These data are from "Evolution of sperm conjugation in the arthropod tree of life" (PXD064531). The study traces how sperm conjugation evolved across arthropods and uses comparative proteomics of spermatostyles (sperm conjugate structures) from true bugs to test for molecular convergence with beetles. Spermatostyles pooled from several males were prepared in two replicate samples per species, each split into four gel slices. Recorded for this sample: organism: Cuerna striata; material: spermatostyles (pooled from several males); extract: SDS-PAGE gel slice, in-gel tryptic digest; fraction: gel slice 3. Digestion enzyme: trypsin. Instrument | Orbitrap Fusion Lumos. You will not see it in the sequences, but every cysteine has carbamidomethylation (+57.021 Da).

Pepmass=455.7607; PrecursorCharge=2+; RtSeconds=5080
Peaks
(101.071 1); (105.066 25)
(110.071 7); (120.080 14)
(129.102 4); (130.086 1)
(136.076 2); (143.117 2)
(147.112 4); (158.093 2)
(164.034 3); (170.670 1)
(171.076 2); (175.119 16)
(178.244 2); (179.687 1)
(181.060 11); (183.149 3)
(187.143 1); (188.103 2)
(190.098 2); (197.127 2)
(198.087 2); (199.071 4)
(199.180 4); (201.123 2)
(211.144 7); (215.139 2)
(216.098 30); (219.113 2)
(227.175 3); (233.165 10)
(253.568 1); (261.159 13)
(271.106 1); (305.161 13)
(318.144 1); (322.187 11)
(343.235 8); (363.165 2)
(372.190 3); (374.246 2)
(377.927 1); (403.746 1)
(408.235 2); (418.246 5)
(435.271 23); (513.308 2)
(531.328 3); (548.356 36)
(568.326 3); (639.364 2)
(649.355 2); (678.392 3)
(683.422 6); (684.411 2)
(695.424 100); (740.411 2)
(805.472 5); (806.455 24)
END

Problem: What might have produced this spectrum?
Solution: SQFLLFR, probability 99%

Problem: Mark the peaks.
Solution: 101.071 (immonium Q), 120.080 (immonium F), 158.093 (y1-NH3), 175.119 (y1), 188.103 (a2), 198.087 (b2-H2O), 199.071 (b2-NH3), 199.180 (LL-CO internal), 216.098 (b2), 227.175 (LL internal), 233.165 (FL-CO internal), 261.159 (FL internal), 305.161 (y2-NH3), 322.187 (y2), 363.165 (b3), 374.246 (FLL internal), 418.246 (y3-NH3), 435.271 (y3), 531.328 (y4-NH3), 548.356 (y4), 678.392 (y5-NH3), 695.424 (y5), 806.455 (y6-NH3)

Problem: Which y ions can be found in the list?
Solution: y1, y2, y3, y4 and y5.